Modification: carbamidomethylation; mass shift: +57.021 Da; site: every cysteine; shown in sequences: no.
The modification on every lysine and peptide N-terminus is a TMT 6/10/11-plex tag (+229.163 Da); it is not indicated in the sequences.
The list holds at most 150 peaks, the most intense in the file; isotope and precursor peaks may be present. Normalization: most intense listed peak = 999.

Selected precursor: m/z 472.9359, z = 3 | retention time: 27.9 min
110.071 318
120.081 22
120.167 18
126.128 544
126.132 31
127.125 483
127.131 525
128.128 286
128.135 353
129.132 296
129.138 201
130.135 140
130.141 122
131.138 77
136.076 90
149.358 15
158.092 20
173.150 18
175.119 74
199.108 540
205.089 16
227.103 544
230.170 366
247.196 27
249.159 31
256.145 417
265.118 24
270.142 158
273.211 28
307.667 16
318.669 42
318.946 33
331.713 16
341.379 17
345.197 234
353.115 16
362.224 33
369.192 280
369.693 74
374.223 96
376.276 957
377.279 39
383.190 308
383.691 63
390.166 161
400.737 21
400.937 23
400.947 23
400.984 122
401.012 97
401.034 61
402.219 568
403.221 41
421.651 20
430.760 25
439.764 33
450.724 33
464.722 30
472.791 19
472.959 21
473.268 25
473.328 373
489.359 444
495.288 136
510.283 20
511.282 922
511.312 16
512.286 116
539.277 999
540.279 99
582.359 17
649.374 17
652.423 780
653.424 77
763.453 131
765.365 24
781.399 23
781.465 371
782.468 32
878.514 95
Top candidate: N[+0.9840]GHPEYIK
Probability correct: 99%
Elemental formula: C59[13C]8H103N13[15N]2O18
Intensity explained: 84%
Bond coverage: 7 of 7
Protein: Ankycorbin (Rai14, Q5U312)
Observed mass: 1415.786 Da
Order taken from the database: none
Peak assignments: 376.276 (y1), 489.359 (y2), 652.423 (y3), 781.465 (y4), 878.514 (y5), 439.764 (y5²⁺), 345.197 (b1), 402.219 (b2), 539.277 (b3), 270.142 (b3²⁺), 318.669 (b4²⁺), 383.190 (b5²⁺), 464.722 (b6²⁺), 763.453 (y4-H2O), 430.760 (y5-H2O²⁺), 374.223 (a2), 511.282 (a3), 199.108 (int PE-CO), 227.103 (int PE), 390.166 (int PEY), 110.071 (immonium H), 136.076 (immonium Y), 230.170 (intact tag), 126.128 (tag reporter), 126.132 (tag reporter), 127.125 (tag reporter), 127.131 (tag reporter), 128.128 (tag reporter), 128.135 (tag reporter), 129.132 (tag reporter), 129.138 (tag reporter), 130.135 (tag reporter), 130.141 (tag reporter), 131.138 (tag reporter), 377.279 (y1+i), 383.691 (b5²⁺+i), 403.221 (b2+i), 512.286 (a3+i), 540.279 (b3+i), 653.424 (y3+i), 782.468 (y4+i)

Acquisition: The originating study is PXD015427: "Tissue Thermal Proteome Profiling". Organism of origin: Rattus norvegicus. The proteins had been digested by trypsin. Run on Q Exactive, fragmented with HCD.